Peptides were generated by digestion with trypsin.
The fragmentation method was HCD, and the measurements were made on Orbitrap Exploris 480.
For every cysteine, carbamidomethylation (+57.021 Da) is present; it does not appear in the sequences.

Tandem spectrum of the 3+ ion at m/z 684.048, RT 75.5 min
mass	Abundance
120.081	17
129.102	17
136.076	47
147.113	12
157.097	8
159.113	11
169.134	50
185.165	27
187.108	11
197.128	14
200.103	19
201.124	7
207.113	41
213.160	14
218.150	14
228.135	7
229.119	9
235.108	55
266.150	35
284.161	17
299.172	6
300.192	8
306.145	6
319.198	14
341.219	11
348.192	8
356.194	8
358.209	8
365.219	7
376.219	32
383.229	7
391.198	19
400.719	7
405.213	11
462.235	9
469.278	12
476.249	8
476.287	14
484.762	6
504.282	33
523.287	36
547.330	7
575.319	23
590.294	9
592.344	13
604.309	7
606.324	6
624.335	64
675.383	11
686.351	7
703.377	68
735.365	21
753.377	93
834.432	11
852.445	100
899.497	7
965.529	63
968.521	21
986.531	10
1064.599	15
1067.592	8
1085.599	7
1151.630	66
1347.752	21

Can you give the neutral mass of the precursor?
The m/z less the proton mass (1.00728), all multiplied by 3, is 2049.122 Da.

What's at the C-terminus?
Lysine (K).

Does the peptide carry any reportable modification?
No reportable modification.

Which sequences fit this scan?
YAIGVAQPVSVLVETFGTAK (near certain, 99%)

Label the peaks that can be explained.
120.08 [immonium F] | 129.10 [y1-H2O] | 136.08 [immonium Y] | 147.11 [y1] | 157.10 [int. GV] | 159.11 [int. VS-CO] | 169.13 [int. PV-CO] | 185.17 [int. VL-CO] | 187.11 [int. VS] | 197.13 [int. PV] | 200.10 [int. AQ] | 201.12 [y2-NH3] | 207.11 [a2] | 213.16 [int. VL] | 218.15 [y2] | 228.14 [int. GVA] | 229.12 [int. VE] | 235.11 [b2] | 266.15 [int. PVS-H2O] | 284.16 [int. PVS] | 299.17 [int. VAQ] | 300.19 [int. SVL] | 306.15 [int. TFG] | 319.20 [y3] | 341.22 [int. AIGV] | 348.19 [b3] | 356.19 [int. GVAQ] | 358.21 [y4-H2O] | 376.22 [y4] | 383.23 [int. PVSV] | 405.21 [b4] | 476.29 [a5] | 504.28 [b5] | 523.29 [y5] | 575.32 [b6] | 606.32 [y6-H2O] | 624.34 [y6] | 675.38 [a7] | 686.35 [b7-NH3] | 703.38 [b7] | 735.37 [y7-H2O] | 753.38 [y7] | 834.43 [y8-H2O] | 852.45 [y8] | 899.50 [b9] | 965.53 [y9] | 968.52 [b10-H2O] | 986.53 [b10] | 1064.60 [y10] | 1067.59 [b11-H2O] | 1085.60 [b11] | 1151.63 [y11] | 1347.75 [y13]

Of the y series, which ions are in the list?
y1, y2, y3, y4, y5, y6, y7, y8, y9, y10, y11 and y13.

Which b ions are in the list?
b2, b3, b4, b5, b6, b7, b9, b10 and b11.